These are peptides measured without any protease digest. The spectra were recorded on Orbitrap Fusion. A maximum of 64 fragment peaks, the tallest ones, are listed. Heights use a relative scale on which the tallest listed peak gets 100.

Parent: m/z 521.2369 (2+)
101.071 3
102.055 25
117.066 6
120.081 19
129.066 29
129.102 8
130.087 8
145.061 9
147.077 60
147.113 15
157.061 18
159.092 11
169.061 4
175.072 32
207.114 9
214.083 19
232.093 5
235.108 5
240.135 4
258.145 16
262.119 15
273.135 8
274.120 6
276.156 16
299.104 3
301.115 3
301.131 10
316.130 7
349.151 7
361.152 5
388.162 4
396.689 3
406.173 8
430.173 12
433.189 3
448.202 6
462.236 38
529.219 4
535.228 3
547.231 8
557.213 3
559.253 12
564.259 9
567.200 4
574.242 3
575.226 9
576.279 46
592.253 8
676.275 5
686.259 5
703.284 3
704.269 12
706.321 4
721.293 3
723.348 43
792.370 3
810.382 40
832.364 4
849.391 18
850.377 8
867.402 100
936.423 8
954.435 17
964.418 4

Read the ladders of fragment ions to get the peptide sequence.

The precursor has m/z 521.2369 and charge 2+, which gives a neutral mass of 1040.459 Da.

y ladder as read from the C-terminus, with water plus a proton (19.018) as the base:
y1 147.113: +128.095 = K
y2 276.156: +129.043 = E
y3 462.236: +186.080 = W
y4 576.279: +114.043 = N
y5 723.348: +147.069 = F
y6 810.382: +87.034 = S
y7 867.402: +57.020 = G
y8 954.435: +87.033 = S
Remainder from the last y ion to MH+: 87.03 = S

We read the b series from the N-terminus, starting from a proton (1.007):
b2 175.072: +174.065 = tentatively A + C, or S + S, order unknown
b3 232.093: +57.021 = G

The matched sequence, SSGSFNWEK, has a theoretical mass of 1040.456 Da.

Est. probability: 99%
Fragment annotation:
102.06	E immonium
117.07	int(SG-CO)
120.08	F immonium
129.10	y1-H2O+
130.09	y1-NH3+
145.06	int(SG)
147.08	a2+
147.11	y1+
157.06	b2-H2O+
159.09	W immonium
175.07	b2+
207.11	int(SF-CO)
214.08	b3-H2O+
232.09	b3+
235.11	int(SF)
258.15	y2-H2O+
262.12	int(FN)
273.14	int(NW-CO)
276.16	y2+
301.12	b4-H2O+
301.13	int(NW)
316.13	int(WE)
349.15	int(SFN)
396.69	y6-H2O++
406.17	int(GSFN)
430.17	int(NWE)
448.20	int(FNW)
462.24	y3+
535.23	int(SFNW)
559.25	y4-NH3+
576.28	y4+
706.32	y5-NH3+
723.35	y5+
792.37	y6-H2O+
810.38	y6+
849.39	y7-H2O+
850.38	y7-NH3+
867.40	y7+
936.42	y8-H2O+
954.44	y8+